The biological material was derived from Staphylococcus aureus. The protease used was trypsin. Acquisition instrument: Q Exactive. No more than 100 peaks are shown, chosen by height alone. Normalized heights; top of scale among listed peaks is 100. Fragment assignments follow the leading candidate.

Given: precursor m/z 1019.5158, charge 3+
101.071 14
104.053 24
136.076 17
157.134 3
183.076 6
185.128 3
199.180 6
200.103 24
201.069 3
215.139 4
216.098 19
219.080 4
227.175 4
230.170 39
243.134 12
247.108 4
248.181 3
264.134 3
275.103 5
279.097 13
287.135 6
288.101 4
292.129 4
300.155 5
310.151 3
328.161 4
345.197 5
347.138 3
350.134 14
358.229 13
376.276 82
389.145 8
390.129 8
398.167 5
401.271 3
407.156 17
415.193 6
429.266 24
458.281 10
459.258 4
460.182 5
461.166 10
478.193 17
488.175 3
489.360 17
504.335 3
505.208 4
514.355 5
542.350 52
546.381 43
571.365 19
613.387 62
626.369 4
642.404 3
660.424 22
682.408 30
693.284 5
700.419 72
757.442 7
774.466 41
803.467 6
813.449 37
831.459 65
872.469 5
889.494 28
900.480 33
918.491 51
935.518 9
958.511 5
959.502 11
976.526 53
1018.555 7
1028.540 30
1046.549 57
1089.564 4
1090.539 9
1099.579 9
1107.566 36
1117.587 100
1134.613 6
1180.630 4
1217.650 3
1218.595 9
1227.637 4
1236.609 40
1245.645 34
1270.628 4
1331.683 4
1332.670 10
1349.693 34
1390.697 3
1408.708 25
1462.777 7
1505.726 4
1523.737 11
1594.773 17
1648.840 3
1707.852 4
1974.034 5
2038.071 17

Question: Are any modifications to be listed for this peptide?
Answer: Yes, it is modified: a TMT 6/10/11-plex tag on the N-terminus and a TMT 6/10/11-plex tag on K24.

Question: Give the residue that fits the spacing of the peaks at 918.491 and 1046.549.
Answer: The spacing comes out at 128.058. That corresponds to glutamine (Q), residue mass 128.059.

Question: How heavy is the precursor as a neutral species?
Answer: 3055.526 Da; that is (m/z − 1.00728) times 3.

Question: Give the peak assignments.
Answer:
- 376.276: y1 +K(tmt)
- 489.360: y2 +L
- 546.381: y3 +G
- 660.424: y4 +N
- 774.466: y5 +N
- 889.494: y6 +D
- 976.526: y7 +S
- 1107.566: y8 +M
- 1236.609: y9 +E
- 1349.693: y10 +I
- 1462.777: y11 +I
- 1648.840: y13 +DA
- 358.229: b1 +(tmt)-Q
- 429.266: b2 +A
- 542.350: b3 +I
- 613.387: b4 +A
- 700.419: b5 +S
- 831.459: b6 +M
- 918.491: b7 +S
- 1046.549: b8 +Q
- 1117.587: b9 +A
- 1245.645: b10 +Q
- 1408.708: b11 +Y
- 1523.737: b12 +D
- 1594.773: b13 +A
- 1707.852: b14 +I
- 757.442: y5-17
- 872.469: y6-17
- 958.511: y7-18
- 959.502: y7-17
- 1089.564: y8-18
- 1090.539: y8-17
- 1218.595: y9-18
- 1331.683: y10-18
- 1332.670: y10-17
- 682.408: b5-18
- 813.449: b6-18
- 900.480: b7-18
- 1028.540: b8-18
- 1099.579: b9-18
- 1227.637: b10-18
- 1390.697: b11-18
- 1505.726: b12-18
- 401.271: a2
- 514.355: a3
- 803.467: a6
- 1018.555: a8
- 1217.650: a10
- 157.134: internal AI-28
- 185.128: internal AI
- 199.180: internal II-28
- 200.103: internal QA
- 201.069: internal SM-18
- 215.139: internal IE-28
- 216.098: internal SQ
- 219.080: internal SM
- 227.175: internal II
- 243.134: internal IE
- 264.134: internal QY-28
- 279.097: internal YD
- 287.135: internal SQA
- 292.129: internal QY
- 300.155: internal DAI
- 328.161: internal QAQ
- 347.138: internal MSQ
- 350.134: internal YDA
- 407.156: internal QYD
- 415.193: internal SQAQ
- 478.193: internal AQYD
- 101.071: imm. Q
- 104.053: imm. M
- 136.076: imm. Y
- 230.170: whole tag

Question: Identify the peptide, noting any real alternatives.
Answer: (tmt)-QAIASMSQAQYDAIIEMSDNNGLK(tmt) (confidence 99%)

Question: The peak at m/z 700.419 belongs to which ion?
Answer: It is b5 at m/z 700.419: the first 5 residues (QAIAS), charge 1+.

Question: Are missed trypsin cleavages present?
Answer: No missed sites.

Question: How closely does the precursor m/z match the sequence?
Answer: Taking 1019.5193 as the calculated m/z, the error equals -3.4 ppm.